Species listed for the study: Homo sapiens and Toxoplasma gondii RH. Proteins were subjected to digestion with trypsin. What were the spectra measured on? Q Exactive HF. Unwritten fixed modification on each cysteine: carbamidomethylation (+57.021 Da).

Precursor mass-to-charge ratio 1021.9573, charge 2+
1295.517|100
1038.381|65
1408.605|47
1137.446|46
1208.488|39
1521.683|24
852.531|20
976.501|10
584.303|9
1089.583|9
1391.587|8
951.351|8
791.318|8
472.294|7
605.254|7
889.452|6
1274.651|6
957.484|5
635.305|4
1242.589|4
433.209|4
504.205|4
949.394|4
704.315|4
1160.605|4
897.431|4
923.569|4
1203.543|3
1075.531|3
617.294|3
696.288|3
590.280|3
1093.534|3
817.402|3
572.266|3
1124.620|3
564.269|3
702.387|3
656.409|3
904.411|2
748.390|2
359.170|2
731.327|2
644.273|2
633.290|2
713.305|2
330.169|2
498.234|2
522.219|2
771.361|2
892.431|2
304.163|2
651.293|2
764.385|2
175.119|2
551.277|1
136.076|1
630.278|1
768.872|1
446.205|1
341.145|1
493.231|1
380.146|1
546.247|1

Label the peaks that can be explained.
136.076 immonium Y, 175.119 y1, 304.163 y2, 330.169 int. SEL, 380.146 int. YSE, 433.209 y3, 493.231 int. YSEL, 504.205 b5-H2O, 522.219 b5, 605.254 y5, 617.294 b6-H2O, 635.305 b6, 696.288 y13-NH3++, 748.390 b7, 791.318 y7, 951.351 y8, 1038.381 y9, 1137.446 y10, 1208.488 y11, 1295.517 y12, 1391.587 y13-NH3, 1408.605 y13, 1521.683 y14

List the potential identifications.
AAYSELLSAVSCGEGDEER - 0.99

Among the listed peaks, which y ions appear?
y1, y2, y3, y5, y7, y8, y9, y10, y11, y12, y13 and y14.

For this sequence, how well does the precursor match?
Theoretical m/z = 1021.9522, thus error = +5.0 ppm.

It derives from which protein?
PhoD-like phosphatase (BN1205_056090, B9QIR8, Toxoplasma gondii), residues 691 to 709.